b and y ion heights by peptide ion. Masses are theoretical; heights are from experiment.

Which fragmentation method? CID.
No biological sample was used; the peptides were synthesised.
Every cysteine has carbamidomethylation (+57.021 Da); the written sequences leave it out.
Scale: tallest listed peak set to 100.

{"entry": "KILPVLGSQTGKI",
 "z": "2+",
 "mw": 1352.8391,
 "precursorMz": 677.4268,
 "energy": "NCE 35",
 "mz": [1225.751, 1112.667, 1094.657, 1037.635, 999.583, 936.588, 902.531, 808.529, 803.462, 721.497, 690.378, 664.476, 633.357, 611.880, 556.837, 551.392, 547.832, 546.325, 500.295, 418.266, 355.270, 317.218, 260.197, 242.186],
 "i": [14, 35, 12, 8, 100, 7, 4, 3, 15, 4, 21, 13, 4, 6, 14, 10, 2, 3, 8, 3, 22, 2, 2, 2],
 "label": ["y12", "y11", "b11", "b10", "y10", "b9", "y9", "b8", "y8", "b7", "y7", "b6", "y6", "b12^2", "y11^2", "b5", "b11^2", "y5", "y10^2", "y4", "b3", "y3", "y2", "b2"]}

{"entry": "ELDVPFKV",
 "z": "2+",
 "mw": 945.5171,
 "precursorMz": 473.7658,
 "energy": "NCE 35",
 "mz": [829.445, 704.398, 589.371, 490.302, 457.229, 415.226, 393.250, 358.161, 246.181, 245.655, 243.134],
 "i": [1, 4, 2, 100, 4, 2, 2, 2, 3, 8, 1],
 "label": ["b7", "y6", "y5", "y4", "b4", "b7^2", "y3", "b3", "y2", "y4^2", "b2"]}

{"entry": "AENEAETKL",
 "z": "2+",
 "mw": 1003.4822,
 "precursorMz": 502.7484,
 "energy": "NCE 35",
 "mz": [933.452, 873.395, 804.410, 745.300, 690.367, 644.252, 561.324, 515.210, 490.287, 467.230, 444.173, 437.201, 402.709, 361.245, 315.130, 281.166, 260.197, 245.647, 201.087],
 "i": [4, 81, 100, 43, 21, 42, 42, 15, 49, 15, 26, 81, 25, 47, 6, 19, 11, 2, 34],
 "label": ["y8", "b8", "y7", "b7", "y6", "b6", "y5", "b5", "y4", "y8^2", "b4", "b8^2", "y7^2", "y3", "b3", "y5^2", "y2", "y4^2", "b2"]}